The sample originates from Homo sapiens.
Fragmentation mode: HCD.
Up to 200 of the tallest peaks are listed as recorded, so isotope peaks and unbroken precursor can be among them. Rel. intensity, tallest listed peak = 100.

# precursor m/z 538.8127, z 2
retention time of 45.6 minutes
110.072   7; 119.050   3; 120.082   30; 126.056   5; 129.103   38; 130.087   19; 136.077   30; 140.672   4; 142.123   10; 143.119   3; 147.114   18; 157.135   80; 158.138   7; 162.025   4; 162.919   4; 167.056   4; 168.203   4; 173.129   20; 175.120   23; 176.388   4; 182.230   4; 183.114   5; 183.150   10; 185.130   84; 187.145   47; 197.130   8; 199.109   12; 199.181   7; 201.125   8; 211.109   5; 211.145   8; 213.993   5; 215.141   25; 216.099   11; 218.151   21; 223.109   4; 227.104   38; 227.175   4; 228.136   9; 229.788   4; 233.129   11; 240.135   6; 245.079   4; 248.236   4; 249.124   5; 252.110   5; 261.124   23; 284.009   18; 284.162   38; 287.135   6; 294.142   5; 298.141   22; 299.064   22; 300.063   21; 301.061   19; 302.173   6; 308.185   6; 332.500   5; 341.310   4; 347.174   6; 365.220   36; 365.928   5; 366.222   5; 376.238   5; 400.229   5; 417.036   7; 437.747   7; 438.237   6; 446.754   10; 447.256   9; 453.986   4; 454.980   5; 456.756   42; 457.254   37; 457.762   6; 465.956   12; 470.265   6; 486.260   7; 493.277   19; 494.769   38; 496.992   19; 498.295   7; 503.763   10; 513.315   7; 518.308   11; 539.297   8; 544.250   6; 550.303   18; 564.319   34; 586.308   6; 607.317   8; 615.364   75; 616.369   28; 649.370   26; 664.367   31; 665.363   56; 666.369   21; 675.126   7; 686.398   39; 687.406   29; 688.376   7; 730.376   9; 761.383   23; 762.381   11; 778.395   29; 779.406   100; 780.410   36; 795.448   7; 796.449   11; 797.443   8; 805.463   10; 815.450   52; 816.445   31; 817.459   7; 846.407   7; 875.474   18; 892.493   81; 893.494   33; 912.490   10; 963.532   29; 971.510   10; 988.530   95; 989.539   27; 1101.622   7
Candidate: LALNTAQFAK [confident, 99%]
Chemical formula: C49H81N13O14
Error: +7.7 ppm
Cleavages seen: 9 of 9
Source protein: Sorting nexin-1 (SNX1, Q13596)
Order not fixed by the main ion series: none
What each peak is: 120.08: Imm-F | 129.10: y1-H2O | 130.09: y1-NH3 | 147.11: y1 | 157.14: a2 | 158.14: a2 isotope | 185.13: b2 | 201.13: y2-NH3 | 218.15: y2 | 287.14: NTA internal | 347.17: AQF internal | 365.22: y3 | 366.22: y3 isotope | 437.75: y8-H2O++ | 438.24: y8-NH3++ | 446.75: y8++ | 447.26: y8++ isotope | 493.28: y4 | 564.32: y5 | 665.36: y6 | 666.37: y6 isotope | 779.41: y7 | 780.41: y7 isotope | 875.47: y8-NH3 | 892.49: y8 | 893.49: y8 isotope | 912.49: b9-H2O | 963.53: y9